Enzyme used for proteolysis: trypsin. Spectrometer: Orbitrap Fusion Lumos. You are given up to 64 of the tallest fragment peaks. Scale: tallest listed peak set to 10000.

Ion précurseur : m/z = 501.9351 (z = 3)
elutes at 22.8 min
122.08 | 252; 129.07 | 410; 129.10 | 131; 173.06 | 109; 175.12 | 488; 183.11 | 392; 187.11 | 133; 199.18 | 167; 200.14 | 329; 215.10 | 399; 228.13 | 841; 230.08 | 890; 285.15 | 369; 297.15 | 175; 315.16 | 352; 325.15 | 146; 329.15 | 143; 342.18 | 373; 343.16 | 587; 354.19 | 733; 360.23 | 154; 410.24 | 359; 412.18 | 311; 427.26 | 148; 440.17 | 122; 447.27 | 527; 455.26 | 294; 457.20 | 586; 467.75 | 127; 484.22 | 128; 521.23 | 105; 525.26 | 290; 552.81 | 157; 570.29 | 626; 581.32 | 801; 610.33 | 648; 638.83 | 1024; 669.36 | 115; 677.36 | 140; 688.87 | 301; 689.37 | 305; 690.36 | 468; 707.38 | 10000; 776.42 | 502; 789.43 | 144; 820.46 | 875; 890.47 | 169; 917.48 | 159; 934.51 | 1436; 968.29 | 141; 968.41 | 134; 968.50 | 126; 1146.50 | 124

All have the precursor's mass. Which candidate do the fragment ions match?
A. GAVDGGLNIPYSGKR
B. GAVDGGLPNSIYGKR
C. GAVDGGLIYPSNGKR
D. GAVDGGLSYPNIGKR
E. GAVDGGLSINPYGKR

Candidate A.

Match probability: 99%
Assigned peaks:
175.12,y1
360.23,y3
447.27,y4
610.33,y5
707.38,y6
354.19,y6^2+
820.46,y7
934.51,y8
467.75,y8^2+
552.81,y10^2+
581.32,y11^2+
638.83,y12^2+
129.07,b2
228.13,b3
343.16,b4
457.20,b6
570.29,b7
297.15,y5-NH3^2+
689.37,y6-H2O
690.36,y6-NH3
917.48,y8-NH3
325.15,b4-H2O
200.14,a3
315.16,a4
173.06,int DG
187.11,int VD-CO
215.10,int VD
230.08,int DGG
285.15,int GLN
329.15,int VDGG
342.18,int GGLN